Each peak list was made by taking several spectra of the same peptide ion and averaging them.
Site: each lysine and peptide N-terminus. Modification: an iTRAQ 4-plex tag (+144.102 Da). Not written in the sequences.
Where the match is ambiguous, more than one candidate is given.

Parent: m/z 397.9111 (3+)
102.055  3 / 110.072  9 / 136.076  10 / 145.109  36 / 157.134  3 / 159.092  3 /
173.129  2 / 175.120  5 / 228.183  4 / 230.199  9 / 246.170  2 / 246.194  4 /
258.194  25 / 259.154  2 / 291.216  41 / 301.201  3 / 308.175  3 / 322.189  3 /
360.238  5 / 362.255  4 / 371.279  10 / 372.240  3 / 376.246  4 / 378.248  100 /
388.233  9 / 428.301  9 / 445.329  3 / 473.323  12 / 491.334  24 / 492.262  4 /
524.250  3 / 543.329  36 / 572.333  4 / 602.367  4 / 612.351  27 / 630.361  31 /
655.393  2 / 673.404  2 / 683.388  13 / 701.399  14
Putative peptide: LIGDSALSK (prob. 0.99)
Mods: only the fixed ones
Chemical formula: C47[13C]6H94N12[15N]2O16
Calculated monoisotopic mass: 1190.7114 Da
Share of listed intensity explained: 82%
Order taken from the database: none
Fragment annotation:
m/z 378.248: y2+
m/z 291.216: y1+
m/z 145.109: whole tag
m/z 543.329: b4+
m/z 630.361: b5+
m/z 612.351: b5-H2O+
m/z 258.194: b1+
m/z 491.334: y3+
m/z 701.399: b6+
m/z 683.388: b6-H2O+
m/z 473.323: y3-H2O+
m/z 371.279: b2+
m/z 230.199: a1+
m/z 428.301: b3+
m/z 360.238: y2-H2O+
m/z 602.367: a5+
m/z 246.170: y3++
m/z 673.404: a6+

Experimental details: Sample: Plasmodium falciparum. For these spectra the fragmentation method was HCD.